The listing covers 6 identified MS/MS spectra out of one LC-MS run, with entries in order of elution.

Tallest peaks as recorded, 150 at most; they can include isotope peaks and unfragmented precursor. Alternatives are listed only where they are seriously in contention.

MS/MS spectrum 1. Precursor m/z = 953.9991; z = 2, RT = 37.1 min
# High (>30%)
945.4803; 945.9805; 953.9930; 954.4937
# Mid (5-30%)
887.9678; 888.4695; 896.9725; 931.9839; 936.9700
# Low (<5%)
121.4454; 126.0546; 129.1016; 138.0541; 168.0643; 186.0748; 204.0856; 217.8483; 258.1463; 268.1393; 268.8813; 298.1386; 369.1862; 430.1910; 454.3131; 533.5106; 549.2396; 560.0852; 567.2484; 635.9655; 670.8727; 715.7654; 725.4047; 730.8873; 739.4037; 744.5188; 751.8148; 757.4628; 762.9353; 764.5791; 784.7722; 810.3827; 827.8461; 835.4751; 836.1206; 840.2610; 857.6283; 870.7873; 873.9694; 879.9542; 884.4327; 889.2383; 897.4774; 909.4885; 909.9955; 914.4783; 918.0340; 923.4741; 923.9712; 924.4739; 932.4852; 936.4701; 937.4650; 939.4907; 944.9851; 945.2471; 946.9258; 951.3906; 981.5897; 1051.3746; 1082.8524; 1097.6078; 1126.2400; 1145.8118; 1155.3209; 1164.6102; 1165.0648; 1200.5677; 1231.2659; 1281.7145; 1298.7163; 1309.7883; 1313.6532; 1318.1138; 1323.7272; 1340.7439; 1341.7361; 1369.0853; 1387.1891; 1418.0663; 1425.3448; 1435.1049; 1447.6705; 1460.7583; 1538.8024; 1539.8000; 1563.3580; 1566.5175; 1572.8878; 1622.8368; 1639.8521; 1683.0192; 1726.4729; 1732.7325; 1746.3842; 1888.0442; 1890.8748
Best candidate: (pyro)-QRTPKIQVYSRHPAEN (prob. 99%)
Elemental formula: C83H131N27O25; Backbone bonds with an ion: 9 of 15; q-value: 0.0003; Order not shown by the fragments: Q1-R2, P4-K5, V8-Y9, S10-R11, P13-E15
Fragment matches:
b2	268.1393
internal-PAE	298.1386
b3	369.1862
y4	430.1910
y5-H2O	549.2396
y5	567.2484
b11++	670.8727
b12-NH3++	730.8873
b12++	739.4037
y7	810.3827
b7	835.4751
b15++	887.9678
b15++ isotope	888.4695
precursor-H2O++	944.9851
precursor-NH3++	945.4803
precursor-NH3++ isotope	945.9805
precursor++	953.9930
precursor++ isotope	954.4937
b9	1097.6078
y10	1200.5677
y11	1313.6532
b11	1340.7439
b11 isotope	1341.7361
b12-NH3	1460.7583
y13	1538.8024
y13 isotope	1539.8000
y14-NH3	1622.8368
y14	1639.8521

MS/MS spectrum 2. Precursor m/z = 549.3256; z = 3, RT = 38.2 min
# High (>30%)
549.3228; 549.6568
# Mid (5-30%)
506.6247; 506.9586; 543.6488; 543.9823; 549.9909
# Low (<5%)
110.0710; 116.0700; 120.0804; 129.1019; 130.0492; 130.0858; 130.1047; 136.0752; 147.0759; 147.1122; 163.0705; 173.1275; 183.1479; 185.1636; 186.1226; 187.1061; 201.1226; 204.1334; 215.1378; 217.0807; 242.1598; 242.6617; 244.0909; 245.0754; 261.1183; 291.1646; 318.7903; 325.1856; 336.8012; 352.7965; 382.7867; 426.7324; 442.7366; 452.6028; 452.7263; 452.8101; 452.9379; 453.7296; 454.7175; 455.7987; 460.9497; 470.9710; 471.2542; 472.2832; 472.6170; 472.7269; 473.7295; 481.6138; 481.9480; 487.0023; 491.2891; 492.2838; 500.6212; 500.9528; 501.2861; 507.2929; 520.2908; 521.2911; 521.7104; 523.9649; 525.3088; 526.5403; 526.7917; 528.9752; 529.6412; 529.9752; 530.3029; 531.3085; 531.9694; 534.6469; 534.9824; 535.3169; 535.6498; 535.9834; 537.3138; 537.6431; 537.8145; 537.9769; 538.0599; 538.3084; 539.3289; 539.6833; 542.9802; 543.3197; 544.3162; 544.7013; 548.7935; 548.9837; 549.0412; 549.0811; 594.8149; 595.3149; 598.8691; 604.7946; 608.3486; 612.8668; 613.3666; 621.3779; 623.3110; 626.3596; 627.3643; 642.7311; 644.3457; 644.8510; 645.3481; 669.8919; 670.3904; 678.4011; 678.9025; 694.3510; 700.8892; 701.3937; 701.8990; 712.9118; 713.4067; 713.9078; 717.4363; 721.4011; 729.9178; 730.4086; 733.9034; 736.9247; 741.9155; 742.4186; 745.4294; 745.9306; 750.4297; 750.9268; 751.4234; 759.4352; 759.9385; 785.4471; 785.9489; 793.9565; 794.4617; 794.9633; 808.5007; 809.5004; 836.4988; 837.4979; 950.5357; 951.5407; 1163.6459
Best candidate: RIGRLVTRAAFNSGK (prob. 99%)
Elemental formula: C71H124N26O19; Backbone bonds with an ion: 8 of 14; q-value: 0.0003; Order not shown by the fragments: I2-R4, L5-R8, A10-F11
Fragment matches:
immonium F	120.0804
y1-H2O	129.1019
y1-NH3	130.0858
y1-H2O isotope	130.1047
y1	147.1122
y2-H2O	186.1226
y2-NH3	187.1061
y2	204.1334
b4++	242.1598
b4++ isotope	242.6617
y3	291.1646
b10-NH3++	539.3289
precursor-H2O+++	543.3197
precursor-NH3+++	543.6488
precursor-NH3+++ isotope	543.9823
precursor-NH3+++ 2nd isotope	544.3162
precursor+++	549.3228
precursor+++ isotope	549.6568
precursor+++ 2nd isotope	549.9909
b11-NH3++	612.8668
b11-NH3++ isotope	613.3666
b11++	621.3779
y6	623.3110
b12-NH3++	669.8919
b12-NH3++ isotope	670.3904
b12++	678.4011
b12++ isotope	678.9025
y7	694.3510
b13-H2O++	712.9118
b13-NH3++	713.4067
b13-NH3++ isotope	713.9078
b14-NH3++	741.9155
b14-NH3++ isotope	742.4186
y14++	745.4294
y14++ isotope	745.9306
b14++	750.4297
b14++ isotope	750.9268
b14++ 2nd isotope	751.4234
y11	1163.6459

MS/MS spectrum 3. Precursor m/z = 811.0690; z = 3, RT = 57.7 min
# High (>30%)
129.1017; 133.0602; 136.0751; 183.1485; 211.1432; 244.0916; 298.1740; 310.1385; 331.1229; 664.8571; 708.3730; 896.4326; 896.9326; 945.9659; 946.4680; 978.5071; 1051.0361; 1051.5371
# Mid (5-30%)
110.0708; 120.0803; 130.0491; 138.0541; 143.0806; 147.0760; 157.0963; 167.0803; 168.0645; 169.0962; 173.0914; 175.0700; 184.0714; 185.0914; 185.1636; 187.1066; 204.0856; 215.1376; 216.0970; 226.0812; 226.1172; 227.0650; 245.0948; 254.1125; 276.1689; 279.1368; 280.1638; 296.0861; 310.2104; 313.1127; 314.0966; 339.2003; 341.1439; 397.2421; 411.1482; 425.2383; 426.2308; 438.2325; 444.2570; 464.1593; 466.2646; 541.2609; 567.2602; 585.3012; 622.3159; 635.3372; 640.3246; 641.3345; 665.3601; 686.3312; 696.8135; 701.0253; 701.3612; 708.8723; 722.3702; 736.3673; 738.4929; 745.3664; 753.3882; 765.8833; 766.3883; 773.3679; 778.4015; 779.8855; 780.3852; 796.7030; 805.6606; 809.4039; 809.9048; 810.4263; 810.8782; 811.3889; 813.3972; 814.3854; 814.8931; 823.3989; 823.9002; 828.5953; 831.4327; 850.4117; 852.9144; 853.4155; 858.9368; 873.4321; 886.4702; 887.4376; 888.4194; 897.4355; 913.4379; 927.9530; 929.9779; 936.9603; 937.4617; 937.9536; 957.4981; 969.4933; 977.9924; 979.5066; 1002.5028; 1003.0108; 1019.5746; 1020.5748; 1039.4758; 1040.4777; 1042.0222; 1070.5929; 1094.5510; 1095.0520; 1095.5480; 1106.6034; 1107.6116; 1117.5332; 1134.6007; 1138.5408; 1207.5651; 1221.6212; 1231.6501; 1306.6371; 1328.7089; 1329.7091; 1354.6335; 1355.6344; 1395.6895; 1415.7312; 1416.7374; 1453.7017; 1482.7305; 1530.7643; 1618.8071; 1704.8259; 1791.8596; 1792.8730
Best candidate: DQSPLVSSSDSPPRPQPAFKYQ (prob. 99%)
Elemental formula: C107H163N29O36; Backbone bonds with an ion: 18 of 21; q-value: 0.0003; Order not shown by the fragments: D1-Q2, P15-Q16, P17-A18
Fragment matches:
immonium F	120.0803
y1-NH3	130.0491
immonium Y	136.0751
y1	147.0760
internal-SP-CO	157.0963
internal-SP-H2O	167.0803
internal-PA	169.0962
internal-SS	175.0700
internal-PL-CO	183.1485
internal-SP	185.0914
internal-VS	187.1066
internal-PL	211.1432
a2	216.0970
b2-H2O	226.0812
internal-PQ	226.1172
b2-NH3	227.0650
b2	244.0916
b2 isotope	245.0948
internal-FK	276.1689
internal-SPL-H2O	280.1638
internal-SPL	298.1740
y2	310.1385
internal-PLV	310.2104
b3-H2O	313.1127
b3-NH3	314.0966
b3	331.1229
internal-SPLV	397.2421
b4-NH3	411.1482
internal-QSPL	426.2308
y3	438.2325
internal-PAFK	444.2570
b5	541.2609
y4	585.3012
b6-H2O	622.3159
b6	640.3246
y11++	664.8571
y11++ isotope	665.3601
y19+++	701.0253
y19+++ isotope	701.3612
y12++	708.3730
y12++ isotope	708.8723
y6-NH3	736.3673
y6	753.3882
y13++	765.8833
y13++ isotope	766.3883
y14++	809.4039
y14++ isotope	809.9048
b8	814.3854
y15++	852.9144
y15++ isotope	853.4155
y16++	896.4326
y16++ isotope	896.9326
y16++ 2nd isotope	897.4355
y17-H2O++	936.9603
y17-NH3++	937.4617
y17++	945.9659
y17++ isotope	946.4680
y8	978.5071
y8 isotope	979.5066
y18++	1002.5028
y18++ isotope	1003.0108
y19-H2O++	1042.0222
y19++	1051.0361
y19++ isotope	1051.5371
y20++	1094.5510
y20++ isotope	1095.0520
y20++ 2nd isotope	1095.5480
y9	1134.6007
y10	1231.6501
y11	1328.7089
y11 isotope	1329.7091
y12	1415.7312
y12 isotope	1416.7374
y13	1530.7643
y15	1704.8259
y16	1791.8596
y16 isotope	1792.8730

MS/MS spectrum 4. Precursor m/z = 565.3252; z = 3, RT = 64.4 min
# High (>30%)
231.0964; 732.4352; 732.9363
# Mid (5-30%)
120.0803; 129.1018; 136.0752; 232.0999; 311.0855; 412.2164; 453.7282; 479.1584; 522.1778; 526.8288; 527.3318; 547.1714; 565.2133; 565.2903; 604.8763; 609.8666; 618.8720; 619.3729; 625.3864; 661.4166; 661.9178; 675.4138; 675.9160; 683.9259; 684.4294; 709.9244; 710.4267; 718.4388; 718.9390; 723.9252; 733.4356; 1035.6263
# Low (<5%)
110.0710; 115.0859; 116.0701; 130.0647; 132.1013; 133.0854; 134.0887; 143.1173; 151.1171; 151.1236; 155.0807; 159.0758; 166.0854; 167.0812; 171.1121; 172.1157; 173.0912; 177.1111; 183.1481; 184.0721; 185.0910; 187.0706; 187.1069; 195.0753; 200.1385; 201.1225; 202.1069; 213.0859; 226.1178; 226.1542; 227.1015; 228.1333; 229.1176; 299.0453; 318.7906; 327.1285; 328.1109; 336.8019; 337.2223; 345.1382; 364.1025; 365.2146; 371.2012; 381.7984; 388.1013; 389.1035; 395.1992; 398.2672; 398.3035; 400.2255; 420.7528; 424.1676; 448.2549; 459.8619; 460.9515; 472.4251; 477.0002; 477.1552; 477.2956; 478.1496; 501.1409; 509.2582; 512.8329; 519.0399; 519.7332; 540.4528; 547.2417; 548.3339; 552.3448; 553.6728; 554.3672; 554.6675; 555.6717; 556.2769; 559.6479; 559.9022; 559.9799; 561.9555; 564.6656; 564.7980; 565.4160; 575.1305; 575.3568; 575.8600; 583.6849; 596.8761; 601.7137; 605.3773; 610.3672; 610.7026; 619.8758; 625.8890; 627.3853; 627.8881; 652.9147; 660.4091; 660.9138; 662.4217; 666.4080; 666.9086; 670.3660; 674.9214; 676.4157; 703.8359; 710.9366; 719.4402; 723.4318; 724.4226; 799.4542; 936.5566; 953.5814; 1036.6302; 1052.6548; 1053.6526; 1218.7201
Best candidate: VDRTRIVIVPSLNPD (prob. 99%)
Elemental formula: C74H128N22O23; Backbone bonds with an ion: 8 of 14; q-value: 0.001; Order not shown by the fragments: V1-R3, T4-V7, P14-D15
Fragment matches:
internal-PS-H2O	167.0812
internal-PS	185.0910
a2	187.1069
internal-LN-CO	200.1385
internal-SL	201.1225
y2-H2O	213.0859
internal-LN	228.1333
y2	231.0964
y2 isotope	232.0999
y3-H2O	327.1285
y3-NH3	328.1109
y3	345.1382
b3	371.2012
internal-PSLN	412.2164
b7++	420.7528
b8++	477.2956
b9++	526.8288
b9++ isotope	527.3318
precursor-NH3+++	559.6479
precursor-NH3+++ isotope	559.9799
b10++	575.3568
b10++ isotope	575.8600
b11-H2O++	609.8666
b11-H2O++ isotope	610.3672
b11++	618.8720
b11++ isotope	619.3729
b11++ 2nd isotope	619.8758
b12-H2O++	666.4080
b12-H2O++ isotope	666.9086
b12++	675.4138
b12++ isotope	675.9160
b12++ 2nd isotope	676.4157
b13-NH3++	723.9252
b13-NH3++ isotope	724.4226
b13++	732.4352
b13++ isotope	732.9363
b13++ 2nd isotope	733.4356
b8-NH3	936.5566
b8	953.5814
b9-NH3	1035.6263
b9-NH3 isotope	1036.6302
b9	1052.6548
b9 isotope	1053.6526
b11-H2O	1218.7201

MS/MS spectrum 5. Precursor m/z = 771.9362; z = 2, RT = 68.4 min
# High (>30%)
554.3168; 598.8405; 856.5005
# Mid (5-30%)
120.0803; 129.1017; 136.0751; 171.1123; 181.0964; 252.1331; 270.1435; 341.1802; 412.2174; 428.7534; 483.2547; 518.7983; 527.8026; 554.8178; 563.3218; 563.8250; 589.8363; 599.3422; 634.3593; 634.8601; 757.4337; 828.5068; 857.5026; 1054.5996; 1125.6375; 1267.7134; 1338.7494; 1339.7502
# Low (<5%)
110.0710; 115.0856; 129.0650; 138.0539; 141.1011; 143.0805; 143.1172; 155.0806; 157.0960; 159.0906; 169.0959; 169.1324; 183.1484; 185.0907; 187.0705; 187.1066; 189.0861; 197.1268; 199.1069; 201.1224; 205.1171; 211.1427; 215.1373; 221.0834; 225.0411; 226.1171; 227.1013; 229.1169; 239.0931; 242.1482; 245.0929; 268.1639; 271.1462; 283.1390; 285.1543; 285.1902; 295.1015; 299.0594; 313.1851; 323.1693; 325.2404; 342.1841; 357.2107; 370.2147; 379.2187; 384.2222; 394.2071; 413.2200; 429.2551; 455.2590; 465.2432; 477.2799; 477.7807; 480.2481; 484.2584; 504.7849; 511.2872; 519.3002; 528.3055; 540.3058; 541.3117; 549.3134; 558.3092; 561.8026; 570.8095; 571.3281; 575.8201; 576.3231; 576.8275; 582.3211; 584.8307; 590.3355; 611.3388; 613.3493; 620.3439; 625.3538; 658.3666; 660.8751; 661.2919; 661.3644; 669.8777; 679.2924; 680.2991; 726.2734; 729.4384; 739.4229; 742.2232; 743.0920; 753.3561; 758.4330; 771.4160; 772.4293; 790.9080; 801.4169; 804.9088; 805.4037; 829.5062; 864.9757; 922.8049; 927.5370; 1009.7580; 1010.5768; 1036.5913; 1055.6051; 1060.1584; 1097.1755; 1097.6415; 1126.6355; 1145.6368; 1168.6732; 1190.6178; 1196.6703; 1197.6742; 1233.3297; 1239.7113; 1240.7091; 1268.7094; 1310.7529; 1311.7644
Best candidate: RPVAFSVVPTAAAAVS (prob. 99%)
Elemental formula: C70H115N19O20; Backbone bonds with an ion: 10 of 15; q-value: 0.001; Order not shown by the fragments: R1-F5, V15-S16
Fragment matches:
internal-AA-CO	115.0856
immonium F	120.0803
internal-AA	143.0805
internal-VA-CO	143.1172
internal-PV-CO	169.1324
internal-VA	171.1123
internal-PT-H2O	181.0964
y2-H2O	187.1066
internal-PV	197.1268
internal-PT	199.1069
y2	205.1171
internal-AAV	242.1482
internal-PTA-H2O	252.1331
internal-PVA	268.1639
internal-PTA	270.1435
internal-PTA isotope	271.1462
internal-AAAA	285.1543
internal-AAAV	313.1851
internal-PTAA	341.1802
internal-PTAA isotope	342.1841
internal-PTAAA	412.2174
internal-PTAAA isotope	413.2200
b8++	428.7534
b8++ isotope	429.2551
b9++	477.2799
b9++ isotope	477.7807
internal-PTAAAA	483.2547
internal-PTAAAA isotope	484.2584
b10-H2O++	518.7983
b10-H2O++ isotope	519.3002
b10++	527.8026
b10++ isotope	528.3055
b11++	563.3218
b11++ isotope	563.8250
b5	571.3281
b12-H2O++	589.8363
b12-H2O++ isotope	590.3355
b12++	598.8405
b12++ isotope	599.3422
b13-H2O++	625.3538
b13++	634.3593
b13++ isotope	634.8601
b6	658.3666
b14-H2O++	660.8751
b14-NH3++	661.3644
b14++	669.8777
a7	729.4384
b7-H2O	739.4229
b7	757.4337
b7 isotope	758.4330
a8	828.5068
a8 isotope	829.5062
b8	856.5005
b8 isotope	857.5026
b10-H2O	1036.5913
b10	1054.5996
b10 isotope	1055.6051
a11	1097.6415
b11	1125.6375
b11 isotope	1126.6355
a12	1168.6732
b12	1196.6703
b12 isotope	1197.6742
a13	1239.7113
a13 isotope	1240.7091
b13	1267.7134
b13 isotope	1268.7094
a14	1310.7529
a14 isotope	1311.7644
b14	1338.7494
b14 isotope	1339.7502

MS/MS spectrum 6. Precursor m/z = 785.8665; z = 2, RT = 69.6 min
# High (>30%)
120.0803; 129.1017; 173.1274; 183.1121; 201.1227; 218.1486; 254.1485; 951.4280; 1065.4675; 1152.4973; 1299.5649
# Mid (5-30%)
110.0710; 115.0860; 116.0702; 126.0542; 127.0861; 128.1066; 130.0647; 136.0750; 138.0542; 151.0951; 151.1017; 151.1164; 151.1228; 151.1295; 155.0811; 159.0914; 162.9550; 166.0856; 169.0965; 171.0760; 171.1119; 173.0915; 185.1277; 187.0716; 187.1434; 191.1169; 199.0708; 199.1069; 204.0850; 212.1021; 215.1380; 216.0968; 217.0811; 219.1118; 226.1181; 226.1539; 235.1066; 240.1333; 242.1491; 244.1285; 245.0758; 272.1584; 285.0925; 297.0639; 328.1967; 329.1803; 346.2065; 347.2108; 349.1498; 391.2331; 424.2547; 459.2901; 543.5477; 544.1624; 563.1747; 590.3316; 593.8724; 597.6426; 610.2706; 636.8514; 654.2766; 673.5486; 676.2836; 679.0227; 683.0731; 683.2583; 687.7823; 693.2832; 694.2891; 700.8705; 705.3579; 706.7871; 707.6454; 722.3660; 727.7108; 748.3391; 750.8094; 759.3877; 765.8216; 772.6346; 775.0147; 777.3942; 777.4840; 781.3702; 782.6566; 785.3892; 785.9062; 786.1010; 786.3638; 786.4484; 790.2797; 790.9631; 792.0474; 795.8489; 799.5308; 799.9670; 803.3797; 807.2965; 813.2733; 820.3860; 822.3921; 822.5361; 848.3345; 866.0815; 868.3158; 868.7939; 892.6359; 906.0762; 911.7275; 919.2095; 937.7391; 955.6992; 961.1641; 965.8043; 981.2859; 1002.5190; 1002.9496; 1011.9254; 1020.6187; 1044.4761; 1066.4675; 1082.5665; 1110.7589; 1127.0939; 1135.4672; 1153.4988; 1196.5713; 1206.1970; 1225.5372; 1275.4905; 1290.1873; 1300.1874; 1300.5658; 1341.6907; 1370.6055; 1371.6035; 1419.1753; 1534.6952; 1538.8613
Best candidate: VTAFSNMDDMLQKA (prob. 99%)
Elemental formula: C66H107N17O23S2; Backbone bonds with an ion: 11 of 13; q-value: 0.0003; Order not shown by the fragments: V1-T2, K13-A14
Fragment matches:
immonium F	120.0803
internal-TA-H2O	155.0811
internal-TA	173.0915
a2	173.1274
b2-H2O	183.1121
internal-AF-CO	191.1169
b2	201.1227
y2	218.1486
internal-AF	219.1118
internal-FS	235.1066
internal-LQ	242.1491
b3-H2O	254.1485
b3	272.1584
y3-H2O	328.1967
y3-NH3	329.1803
y3	346.2065
internal-FSN	349.1498
y4	459.2901
y5	590.3316
y6	705.3579
y7	820.3860
y8	951.4280
y9	1065.4675
y9 isotope	1066.4675
y10-NH3	1135.4672
y10	1152.4973
y10 isotope	1153.4988
y11	1299.5649
y11 isotope	1300.5658
y12	1370.6055
y12 isotope	1371.6035

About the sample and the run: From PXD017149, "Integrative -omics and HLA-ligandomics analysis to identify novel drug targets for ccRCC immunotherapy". The sample originates from Homo sapiens. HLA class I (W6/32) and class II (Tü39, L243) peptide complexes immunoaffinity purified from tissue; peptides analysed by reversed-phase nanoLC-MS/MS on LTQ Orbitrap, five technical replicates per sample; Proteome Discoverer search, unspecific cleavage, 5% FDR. Experimental condition: material: tumor tissue; clinical group: clear cell renal cell carcinoma; extract: HLA class II peptides (Tü39 and L243 immunoprecipitation). Digestion protocol: none (no protease). Instrument used: LTQ Orbitrap. Fragmentation used: HCD.